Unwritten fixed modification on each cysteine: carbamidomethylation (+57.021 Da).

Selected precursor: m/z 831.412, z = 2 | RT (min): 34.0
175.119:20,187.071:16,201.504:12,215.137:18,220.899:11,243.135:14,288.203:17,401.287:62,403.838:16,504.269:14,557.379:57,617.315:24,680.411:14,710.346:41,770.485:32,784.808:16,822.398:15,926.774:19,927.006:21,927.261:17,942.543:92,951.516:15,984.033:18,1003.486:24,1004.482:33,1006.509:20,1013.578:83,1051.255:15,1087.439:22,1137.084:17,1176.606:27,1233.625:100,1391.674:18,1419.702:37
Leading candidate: ELGEGM(diox)AGDNVGVLLR, 90%
Modified residues: dioxidation on M6 | Calculated monoisotopic mass: 1660.8090 Da | Explained intensity: 69% | Bonds covered: 10 of 15 | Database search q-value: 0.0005 | Stretches of unproven order: E1-L2, G3-E4, G8-D9, N10-V11, G12-V13
Matched peaks: y1 (175.12), y2 (288.20), y3 (401.29), y5 (557.38), y7 (770.49), y9 (942.54), y10 (1013.58), y11 (1176.61), y12 (1233.63), y12^2 (617.32), y14 (1419.70), y14^2 (710.35), b2 (243.14), b11-H2O (1087.44), a2 (215.14), precursor-H2O^2 (822.40), internal GE (187.07)

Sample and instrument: Species of origin: Ferrimicrobium acidiphilum DSM 19497. Recorded for this sample: strain: DSM 19497; material: cells. Proteolytic enzyme: trypsin. The peptide ions were fragmented by HCD; the mass spectrometer was Orbitrap Fusion.